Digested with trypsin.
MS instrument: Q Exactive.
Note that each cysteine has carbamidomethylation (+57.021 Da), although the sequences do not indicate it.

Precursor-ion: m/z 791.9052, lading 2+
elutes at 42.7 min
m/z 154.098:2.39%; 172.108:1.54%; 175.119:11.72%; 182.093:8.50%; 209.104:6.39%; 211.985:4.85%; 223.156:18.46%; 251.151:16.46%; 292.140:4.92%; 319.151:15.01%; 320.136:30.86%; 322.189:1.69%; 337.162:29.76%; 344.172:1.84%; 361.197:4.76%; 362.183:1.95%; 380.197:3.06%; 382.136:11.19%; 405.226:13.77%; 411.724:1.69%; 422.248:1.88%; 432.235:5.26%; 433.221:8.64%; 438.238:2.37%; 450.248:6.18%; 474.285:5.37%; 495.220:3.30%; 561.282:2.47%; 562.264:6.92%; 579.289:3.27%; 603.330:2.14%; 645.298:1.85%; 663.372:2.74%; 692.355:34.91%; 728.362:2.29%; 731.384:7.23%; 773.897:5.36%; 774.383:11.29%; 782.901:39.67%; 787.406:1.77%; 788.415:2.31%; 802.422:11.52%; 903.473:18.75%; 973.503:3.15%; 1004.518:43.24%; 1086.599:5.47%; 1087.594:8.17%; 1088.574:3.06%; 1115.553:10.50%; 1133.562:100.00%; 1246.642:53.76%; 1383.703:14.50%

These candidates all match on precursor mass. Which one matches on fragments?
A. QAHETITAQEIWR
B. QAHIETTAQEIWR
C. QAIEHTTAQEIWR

It's B: QAHIETTAQEIWR.

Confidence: near certain
Fragment annotation:
175.119: y1
361.197: y2
474.285: y3
603.330: y4
731.384: y5
802.422: y6
903.473: y7
1004.518: y8
1133.562: y9
1246.642: y10
1383.703: y11
692.355: y11(2+)
337.162: b3
450.248: b4
579.289: b5
344.172: y2-NH3
1115.553: y9-H2O
182.093: b2-H2O
319.151: b3-H2O
320.136: b3-NH3
432.235: b4-H2O
433.221: b4-NH3
561.282: b5-H2O
562.264: b5-NH3
172.108: a2
782.901: precursor-H2O(2+)
209.104: int. AH
223.156: int. HI-CO
251.151: int. HI
322.189: int. AHI